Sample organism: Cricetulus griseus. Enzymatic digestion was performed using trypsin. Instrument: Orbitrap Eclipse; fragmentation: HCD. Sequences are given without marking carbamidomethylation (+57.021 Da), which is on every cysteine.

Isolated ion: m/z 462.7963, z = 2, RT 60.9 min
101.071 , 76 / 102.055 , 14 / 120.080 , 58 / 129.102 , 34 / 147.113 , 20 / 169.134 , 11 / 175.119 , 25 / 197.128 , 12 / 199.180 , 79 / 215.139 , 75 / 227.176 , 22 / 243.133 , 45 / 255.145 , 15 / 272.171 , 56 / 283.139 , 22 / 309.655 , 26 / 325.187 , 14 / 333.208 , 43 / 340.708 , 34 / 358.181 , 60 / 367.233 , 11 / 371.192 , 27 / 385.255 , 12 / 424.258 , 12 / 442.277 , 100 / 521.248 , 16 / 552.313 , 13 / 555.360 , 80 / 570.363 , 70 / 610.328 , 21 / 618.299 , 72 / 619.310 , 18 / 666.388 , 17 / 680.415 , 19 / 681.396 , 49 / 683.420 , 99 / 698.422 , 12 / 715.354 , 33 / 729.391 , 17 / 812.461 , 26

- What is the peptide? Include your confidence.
  LLAELLPR [fairly high]

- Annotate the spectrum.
  a2 199.180, y2 272.171, y6-NH3 681.396, y6-H2O++ 340.708, y1 175.119, b2 227.176, y6-H2O 680.415, y2-NH3 255.145, imm. E 102.055, y3 385.255, y6 698.422
Likely co-fragmented peptide: LEQLGIPR, 2+, precursor 463.28. Ions: b2 243.133, b3 371.192, y4 442.277, y5 555.360, y6 683.420, y7 812.461